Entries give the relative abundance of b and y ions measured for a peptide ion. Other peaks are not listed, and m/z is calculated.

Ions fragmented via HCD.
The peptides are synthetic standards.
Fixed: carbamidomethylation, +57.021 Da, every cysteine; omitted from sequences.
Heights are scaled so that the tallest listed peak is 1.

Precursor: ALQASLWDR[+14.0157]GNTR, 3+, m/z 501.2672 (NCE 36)
<pre>
175.119 [0.16] y1
185.128 [0.20] b2
276.167 [0.03] y2
309.178 [0.48] y5^2+
313.187 [0.07] b3
366.691 [0.16] y6^2+
447.231 [0.11] y4
459.731 [0.34] y7^2+
516.273 [0.13] y8^2+
559.789 [0.51] y9^2+
595.307 [1.00] y10^2+
617.348 [0.06] y5
659.337 [0.93] y11^2+
715.879 [0.04] y12^2+
</pre>

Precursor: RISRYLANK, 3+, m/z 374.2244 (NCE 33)
<pre>
147.113 [0.69] y1
179.116 [0.04] b3^2+
257.166 [0.89] b4^2+
261.156 [0.12] y2
270.192 [0.12] b2
332.193 [0.09] y3
338.698 [0.65] b5^2+
357.224 [0.20] b3
395.240 [0.79] b6^2+
426.240 [0.05] y7^2+
430.759 [0.73] b7^2+
487.780 [1.00] b8^2+
513.326 [0.06] b4
608.340 [0.05] y5
789.473 [0.06] b6
860.510 [0.04] b7
</pre>

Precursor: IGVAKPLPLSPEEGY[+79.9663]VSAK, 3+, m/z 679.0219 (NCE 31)
<pre>
147.113 [0.05] y1
171.113 [0.06] b2
218.150 [0.04] y2
270.181 [0.05] b3
305.182 [0.07] y3
341.218 [0.05] b4
388.755 [0.11] b8^2+
404.250 [0.05] y4
445.297 [0.03] b9^2+
469.313 [0.03] b5
488.813 [0.04] b10^2+
530.223 [1.00] y9^2+
566.366 [0.05] b6
573.739 [0.12] y10^2+
647.280 [0.03] y5
679.450 [0.20] b7
704.302 [0.26] y6
776.503 [0.03] b8
783.876 [0.02] y14^2+
833.344 [0.18] y7
847.924 [0.02] y15^2+
883.442 [0.04] y16^2+
889.587 [0.16] b9
932.976 [0.02] y17^2+
961.487 [0.07] y18^2+
962.387 [0.14] y8
976.619 [0.30] b10
1059.439 [0.34] y9
1146.471 [0.08] y10
1356.608 [0.02] y12
1566.745 [0.02] y14
</pre>